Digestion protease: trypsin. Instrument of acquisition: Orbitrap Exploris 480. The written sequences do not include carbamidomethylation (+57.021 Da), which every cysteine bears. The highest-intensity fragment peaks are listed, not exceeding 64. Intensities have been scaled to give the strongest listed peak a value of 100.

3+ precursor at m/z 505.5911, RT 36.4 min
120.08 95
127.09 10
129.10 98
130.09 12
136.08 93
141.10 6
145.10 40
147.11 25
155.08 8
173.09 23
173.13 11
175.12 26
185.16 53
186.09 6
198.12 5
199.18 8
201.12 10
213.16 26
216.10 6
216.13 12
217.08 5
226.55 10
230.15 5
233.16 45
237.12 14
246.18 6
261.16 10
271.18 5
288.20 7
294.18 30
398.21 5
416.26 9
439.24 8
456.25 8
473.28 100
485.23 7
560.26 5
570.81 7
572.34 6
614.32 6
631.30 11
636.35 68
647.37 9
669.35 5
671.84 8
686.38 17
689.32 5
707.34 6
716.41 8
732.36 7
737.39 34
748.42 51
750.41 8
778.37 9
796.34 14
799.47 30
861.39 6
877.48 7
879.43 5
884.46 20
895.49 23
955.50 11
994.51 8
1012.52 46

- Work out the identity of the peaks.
  473.28: y4
120.08: Imm-F
136.08: Imm-Y
636.35: y5
1012.52: y9
145.10: a2
737.39: y6
175.12: y1
173.09: b2
884.46: y7
216.13: int. SK
631.30: b7
955.50: y8
778.37: b8
416.26: y3
155.08: b2-18
456.25: y4-17
994.51: y9-18
671.84: y12^2+
570.81: y10^2+
485.23: b5-18
288.20: y2
186.09: int. GQ
614.32: y11^2+
217.08: int. TD
271.18: y2-17
560.26: b6
198.12: int. SK-18

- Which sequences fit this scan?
  ATDSKGAFTYGQLR, 0.99

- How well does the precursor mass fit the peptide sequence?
  Computed m/z 505.5914, giving -0.7 ppm error.